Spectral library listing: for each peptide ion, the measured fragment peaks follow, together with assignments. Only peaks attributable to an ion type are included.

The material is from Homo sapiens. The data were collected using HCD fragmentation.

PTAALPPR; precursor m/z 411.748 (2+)
[145.098,88] internal-TA-CO
[155.083,47] internal-TA-H2O
[171.114,388] a2
[173.094,59] internal-TA
[175.121,272] y1
[181.099,241] b2-H2O
[199.110,261] b2
[244.132,88] internal-TAA
[252.135,121] b3-H2O
[341.184,149] b4
[351.220,60] y3-H2O
[352.201,445] y3-NH3
[369.227,414] y3
[482.314,150] y4
[553.351,475] y5
[624.389,999] y6
[725.433,769] y7
Estimated probability: 99%

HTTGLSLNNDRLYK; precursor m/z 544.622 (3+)
[129.102,999] y1-H2O
[130.086,613] y1-NH3
[136.076,703] immonium Y
[143.118,154] internal-GL-CO
[147.113,667] y1
[159.077,114] internal-TG
[171.113,98] internal-GL
[173.129,482] internal-LS-CO
[183.113,121] internal-LS-H2O
[201.123,279] internal-LS
[211.119,213] a2
[221.103,194] b2-H2O
[228.135,141] internal-LN
[239.114,762] b2
[240.135,110] internal-GLS-H2O
[258.145,174] internal-GLS
[310.176,225] y2
[342.178,98] internal-LNN
[379.174,109] b4-H2O
[397.183,210] b4
[482.274,145] a5
[492.257,143] b5-H2O
[510.267,401] b5
[579.289,614] b6-H2O
[579.363,266] y4
[596.297,208] b11-H2O^2
[597.298,364] b6
[692.375,110] b7-H2O
[694.384,200] y5
[791.409,146] y6-NH3
[808.432,452] y6
[905.448,291] y7-NH3
[922.474,712] y7
[1035.565,228] y8
[1105.570,96] y9-NH3
[1122.590,262] y9
Estimated probability: 99%

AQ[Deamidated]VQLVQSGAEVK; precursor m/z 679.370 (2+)
[101.072,306] immonium Q
[102.056,125] immonium E
[129.066,80] internal-GA
[129.103,526] y1-H2O
[130.087,387] y1-NH3
[147.113,572] y1
[173.093,271] a2
[201.087,999] b2
[214.156,71] internal-QL-CO
[228.135,531] internal-VQ
[242.150,110] internal-QL
[246.182,193] y2
[300.156,280] b3
[341.219,208] internal-VQL
[345.141,82] internal-SGAE
[357.177,197] internal-Q[Deamidated]VQ
[375.225,63] y3
[428.215,203] b4
[446.262,75] y4
[503.284,163] y5
[520.792,159] y10-H2O^2
[541.298,172] b5
[590.316,339] y6
[700.363,84] y7-H2O
[701.349,258] y7-NH3
[718.375,525] y7
[817.443,917] y8
[930.527,856] y9
[1041.559,208] y10-NH3
[1058.587,366] y10
[1157.655,155] y11
Estimated probability: 99%

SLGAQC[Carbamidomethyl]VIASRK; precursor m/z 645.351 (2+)
[101.071,254] immonium Q
[129.066,66] internal-GA
[129.102,199] y1-H2O
[130.086,61] y1-NH3
[147.113,157] y1
[157.133,116] internal-IA-CO
[173.128,999] a2
[185.129,100] internal-IA
[200.103,86] internal-AQ
[201.123,344] b2
[257.125,108] internal-GAQ
[258.145,447] b3
[329.184,136] b4
[390.249,99] y3
[417.158,41] internal-GAQC[Carbamidomethyl]
[457.244,83] b5
[461.279,323] y4
[574.368,448] y5
[673.436,271] y6
[833.466,693] y7
[961.523,525] y8
[1089.579,665] y10
Estimated probability: 99%

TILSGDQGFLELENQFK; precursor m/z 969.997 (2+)
[147.113,54] y1
[173.129,39] internal-LS-CO
[187.144,999] a2
[201.123,134] internal-LS
[215.139,725] b2
[243.108,47] internal-NQ
[294.180,61] y2
[328.221,217] b3
[373.170,108] internal-LSGD
[536.284,359] y4
[647.327,96] y5-H2O
[665.322,82] y5
[778.407,458] y6
[853.912,78] y15-H2O^2
[907.450,275] y7
[1020.528,507] y8
[1167.590,220] y9
[1224.623,599] y10
[1467.722,107] y12
[1524.743,344] y13
[1611.786,408] y14
[1724.839,93] y15
Estimated probability: 99%